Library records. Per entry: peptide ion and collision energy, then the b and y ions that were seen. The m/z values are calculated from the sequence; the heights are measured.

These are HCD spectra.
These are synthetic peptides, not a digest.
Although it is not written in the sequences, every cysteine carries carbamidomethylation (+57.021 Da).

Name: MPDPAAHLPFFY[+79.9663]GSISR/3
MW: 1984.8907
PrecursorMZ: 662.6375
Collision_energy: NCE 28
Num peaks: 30
175.1190 20 y1+
229.1005 90 b2+
262.1510 20 y2+
344.1275 170 b3+
360.6603 140 b7++
417.2024 90 b8++
455.1969 80 y7++
462.2671 60 y4+
465.7287 20 b9++
519.2885 120 y5+
528.7311 20 y8++
539.2629 20 b10++
577.2575 799 y9++
583.2545 60 b6+
633.7996 110 y10++
720.3134 150 b7+
737.8476 30 y12++
762.3182 150 y6+
773.3661 30 y13++
806.3387 90 b14++
821.8925 999 y14++
833.3975 170 b8+
862.8807 20 b15++
879.4060 250 y15++
909.3866 250 y7+
927.9324 430 y16++
1056.4551 100 y8+
1153.5078 759 y9+
1266.5918 90 y10+
1403.6508 20 y11+

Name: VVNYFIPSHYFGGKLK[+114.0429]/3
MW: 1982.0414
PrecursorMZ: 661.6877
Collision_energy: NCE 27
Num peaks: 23
199.1441 350 b2+
261.1557 20 y1+
313.1870 240 b3+
476.2504 50 b4+
532.2878 90 y8++
559.3562 10 y4+
575.8038 50 y9++
616.3777 70 y5+
623.3188 30 b5+
624.3302 999 y10++
680.8723 350 y11++
736.4028 10 b6+
754.4064 430 y12++
763.4461 110 y6+
835.9381 310 y13++
892.9596 889 y14++
926.5094 110 y7+
942.4938 110 y15++
1063.5684 30 y8+
1150.6003 40 y9+
1247.6531 529 y10+
1360.7372 30 y11+
1507.8057 20 y12+

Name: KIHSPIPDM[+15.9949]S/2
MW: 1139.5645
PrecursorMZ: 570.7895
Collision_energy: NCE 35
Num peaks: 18
106.0499 70 y1+
242.1863 60 b2+
253.0853 410 y2+
282.1686 30 b5++
338.7107 100 b6++
368.1122 180 y3+
379.2452 240 b3+
387.2371 30 b7++
444.7505 150 b8++
465.1650 999 y4+
466.2773 220 b4+
563.3300 60 b5+
578.2490 20 y5+
675.3018 30 y6+
676.4141 490 b6+
762.3339 20 y7+
888.4938 130 b8+
899.3928 20 y8+

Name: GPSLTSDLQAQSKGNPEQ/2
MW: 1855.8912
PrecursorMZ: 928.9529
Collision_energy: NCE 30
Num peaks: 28
147.0764 320 y1+
155.0815 120 b2+
242.1135 330 b3+
276.1190 80 y2+
355.1976 60 b4+
373.1718 999 y3+
456.2453 90 b5+
487.2147 70 y4+
543.2773 50 b6+
544.2361 40 y5+
658.3043 120 b7+
672.3311 170 y6+
759.3632 340 y7+
771.3883 110 b8+
791.3970 80 b16++
855.9183 110 b17++
887.4218 170 y8+
899.4469 80 b9+
900.4421 70 y17++
958.4589 440 y9+
970.4840 60 b10+
1086.5175 220 y10+
1098.5426 60 b11+
1199.6014 160 y11+
1314.6284 140 y12+
1401.6605 200 y13+
1484.7340 320 b15+
1502.7081 200 y14+

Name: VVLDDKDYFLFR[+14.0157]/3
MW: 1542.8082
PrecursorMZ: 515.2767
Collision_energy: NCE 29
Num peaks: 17
189.1346 50 y1+
199.1441 220 b2+
336.2030 80 y2+
449.2871 120 y3+
501.7740 110 y7++
559.2875 300 y8++
596.3555 140 y4+
616.8010 270 y9++
673.3430 999 y10++
722.8772 240 y11++
759.4188 180 y5+
785.4039 10 b7+
874.4457 290 y6+
948.4673 20 b8+
1002.5407 40 y7+
1117.5676 40 y8+
1232.5946 40 y9+

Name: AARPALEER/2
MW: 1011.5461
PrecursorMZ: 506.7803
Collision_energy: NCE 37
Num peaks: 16
143.0815 160 b2+
175.1190 559 y1+
299.1826 380 b3+
304.1616 709 y2+
355.2032 10 b7++
357.6927 200 y6++
433.2041 40 y3+
435.7432 40 y7++
467.2725 100 b5+
471.2618 20 y8++
546.2882 90 y4+
580.3566 190 b6+
617.3253 120 y5+
709.3992 470 b7+
714.3781 999 y6+
838.4418 140 b8+

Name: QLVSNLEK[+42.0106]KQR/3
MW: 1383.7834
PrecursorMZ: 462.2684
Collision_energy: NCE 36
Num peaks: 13
175.1190 360 y1+
301.1927 260 y4++
303.1775 410 y2+
422.2560 280 y6++
431.2725 490 y3+
479.2774 260 y7++
522.7935 749 y8++
572.3276 60 y9++
601.3780 929 y4+
730.4206 999 y5+
843.5047 440 y6+
957.5476 170 y7+
1044.5796 210 y8+

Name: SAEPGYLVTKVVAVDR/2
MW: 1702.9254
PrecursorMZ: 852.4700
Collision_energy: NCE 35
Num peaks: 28
159.0764 420 b2+
175.1190 450 y1+
288.1190 150 b3+
290.1459 230 y2+
389.2143 70 y3+
442.1932 50 b5+
444.2691 30 y8++
460.2514 220 y4+
493.8033 40 y9++
550.3453 80 y10++
559.3198 270 y5+
605.2566 90 b6+
631.8770 90 y11++
658.3882 390 y6+
660.3877 90 y12++
708.9141 869 y13++
718.3406 50 b7+
773.4354 30 y14++
786.4832 320 y7+
817.4091 20 b8+
887.5309 999 y8+
986.5993 749 y9+
1099.6833 490 y10+
1145.6201 20 b11+
1262.7467 110 y11+
1319.7682 200 y12+
1416.8209 420 y13+
1545.8635 10 y14+

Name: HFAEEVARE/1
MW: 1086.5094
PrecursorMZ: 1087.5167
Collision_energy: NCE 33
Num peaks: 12
285.1346 999 b2+
304.1616 220 y2+
356.1717 200 b3+
375.1987 230 y3+
474.2671 709 y4+
485.2143 519 b4+
603.3097 549 y5+
614.2569 799 b5+
713.3253 759 b6+
784.3624 350 b7+
803.3893 140 y7+
940.4636 400 b8+

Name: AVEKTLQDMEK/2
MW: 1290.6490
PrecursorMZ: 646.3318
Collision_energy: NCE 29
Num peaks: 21
147.1128 480 y1+
171.1128 629 b2+
276.1554 270 y2+
300.1554 200 b3+
407.1959 360 y3+
428.2504 60 b4+
496.7577 300 y8++
522.2228 240 y4+
529.2980 230 b5+
561.2790 669 y9++
610.8132 240 y10++
642.3821 60 b6+
650.2814 240 y5+
763.3655 410 y6+
770.4407 70 b7+
864.4131 999 y7+
885.4677 310 b8+
992.5081 460 y8+
1016.5081 80 b9+
1121.5507 490 y9+
1145.5507 70 b10+

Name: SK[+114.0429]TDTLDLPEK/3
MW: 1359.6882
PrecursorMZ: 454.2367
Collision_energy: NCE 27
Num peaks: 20
147.1128 110 y1+
187.1077 20 y3++
243.6497 20 y4++
273.6295 10 b4++
276.1554 60 y2+
324.1534 40 b5++
330.1772 110 b2+
373.2082 959 y3+
380.6954 10 b6++
431.2249 70 b3+
438.2089 20 b7++
486.2922 290 y4+
546.2518 120 b4+
601.3192 999 y5+
647.2995 579 b5+
714.4033 160 y6+
760.3835 50 b6+
815.4509 70 y7+
875.4105 130 b7+
930.4778 20 y8+

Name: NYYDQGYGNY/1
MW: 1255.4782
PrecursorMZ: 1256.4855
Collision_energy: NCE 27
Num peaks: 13
278.1135 999 b2+
296.1241 250 y2+
353.1456 170 y3+
441.1768 929 b3+
516.2089 220 y4+
556.2038 699 b4+
573.2303 549 y5+
684.2624 699 b5+
741.2839 939 b6+
816.3159 240 y7+
904.3472 629 b7+
961.3687 260 b8+
979.3792 220 y8+

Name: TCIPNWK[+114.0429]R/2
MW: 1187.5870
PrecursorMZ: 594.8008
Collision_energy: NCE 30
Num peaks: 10
175.1190 40 y1+
262.0856 450 b2+
375.1697 60 b3+
407.7196 120 y5++
417.2568 20 y2+
464.2616 30 y6++
603.3362 30 y3+
717.3791 40 y4+
814.4318 999 y5+
927.5159 160 y6+